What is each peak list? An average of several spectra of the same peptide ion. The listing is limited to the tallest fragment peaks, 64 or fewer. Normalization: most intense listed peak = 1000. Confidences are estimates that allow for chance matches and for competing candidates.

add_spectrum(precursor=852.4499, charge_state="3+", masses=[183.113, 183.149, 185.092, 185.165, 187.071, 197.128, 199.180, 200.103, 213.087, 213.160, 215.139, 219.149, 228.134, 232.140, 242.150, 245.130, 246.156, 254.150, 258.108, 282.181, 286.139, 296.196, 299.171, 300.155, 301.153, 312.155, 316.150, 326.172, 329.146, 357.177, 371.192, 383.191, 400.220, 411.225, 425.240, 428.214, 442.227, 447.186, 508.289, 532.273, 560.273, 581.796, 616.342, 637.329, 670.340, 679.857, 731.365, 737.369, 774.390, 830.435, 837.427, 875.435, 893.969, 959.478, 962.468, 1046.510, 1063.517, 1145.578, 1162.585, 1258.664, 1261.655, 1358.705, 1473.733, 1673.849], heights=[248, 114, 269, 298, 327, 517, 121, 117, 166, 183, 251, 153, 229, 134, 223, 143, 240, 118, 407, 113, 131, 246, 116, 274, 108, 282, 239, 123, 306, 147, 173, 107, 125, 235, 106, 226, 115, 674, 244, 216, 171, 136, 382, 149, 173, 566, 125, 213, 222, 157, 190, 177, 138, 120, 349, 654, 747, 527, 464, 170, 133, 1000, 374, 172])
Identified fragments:
y12 1358.705
y9 1063.517
y12 2+ 679.857
int(PV) 197.128
y10 1162.585
int(AGE) 258.108
y13 1473.733
y8 962.468
int(GE) 187.071
int(AAGE) 329.146
int(VI-CO) 185.165
int(DPV) 312.155
int(GEI) 300.155
int(DP-CO) 185.092
int(PVV) 296.196
y4 508.289
int(SID) 316.150
int(DPVV) 411.225
b5 428.214
b3 242.150
y6 774.390
y13 2+ 737.369
y15 2+ 837.427
int(VI) 213.160
y7 875.435
int(AGEI) 371.192
b7 670.340
y15 1673.849
int(DP) 213.087
y5 637.329
y16 2+ 893.969
y10 2+ 581.796
y2 232.140
y11 1261.655
a5 400.220
int(IDP) 326.172
int(AAG) 200.103
b4 299.171
int(GEI) 13C 301.153
int(IDPV) 425.240
What it could be:
  VAAGEIEVISIDPVVTSTHEYLGR	99%
Mods: none
Formula: C113H183N29O38
Bonds covered: 17 of 23
Taxon: Escherichia coli

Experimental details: Material from Escherichia coli was analysed. Precursors were fragmented using HCD.